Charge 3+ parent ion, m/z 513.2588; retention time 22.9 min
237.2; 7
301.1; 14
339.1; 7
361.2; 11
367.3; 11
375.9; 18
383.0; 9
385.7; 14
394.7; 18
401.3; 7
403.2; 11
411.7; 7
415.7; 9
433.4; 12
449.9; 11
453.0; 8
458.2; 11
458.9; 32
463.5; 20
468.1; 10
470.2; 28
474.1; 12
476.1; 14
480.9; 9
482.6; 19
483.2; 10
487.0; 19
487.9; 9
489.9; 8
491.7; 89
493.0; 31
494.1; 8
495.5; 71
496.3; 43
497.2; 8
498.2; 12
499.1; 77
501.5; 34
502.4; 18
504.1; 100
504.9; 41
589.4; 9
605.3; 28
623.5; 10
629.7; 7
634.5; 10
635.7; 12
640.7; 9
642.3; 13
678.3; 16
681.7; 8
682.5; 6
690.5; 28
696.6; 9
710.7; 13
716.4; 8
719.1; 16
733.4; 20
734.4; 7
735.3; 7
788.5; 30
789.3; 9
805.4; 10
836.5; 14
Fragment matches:
  361.2 y3 +VDK
  476.1 y4 +D
  605.3 y5 +E
  733.4 y6 +Q
  367.3 y6(2+)
  453.0 y7(2+) +K(+43.01)
  640.7 y10(2+) +RGY
  690.5 y11(2+) +V
  719.1 y12(2+) +G
  805.4 b7
  403.2 b7(2+)
  589.4 b10(2+) +QED
  696.6 b12(2+) +VD
  734.4 y6 isotope
Candidate: TGVRGYK(+43.01)QEDVDK
Confidence: highly likely, 85%
Mods: carbamylation on K7 | Molecular formula: C64H104N20O24 | Calculated mass: 1536.7532 Da | Mass error: +0.9 ppm | Explained intensity: 16% | Bonds covered: 9 of 12 | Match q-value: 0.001 | Protein match: Cell cycle protein GpsB (gpsB, P0CI74) | Position in protein: 20-32 | Order not fixed by the main ion series: R4-Y6, V11-D12

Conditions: Sample source (organism): Bacillus subtilis subsp. subtilis str. 168. Conditions of this sample: strain: 168 trp+; material: cells; extract: Lys-C digest; method: LTQ Orbitrap Elite, CID. Fragment ions were generated by CID. MS2 resolution: low (0.5 m/z tolerance).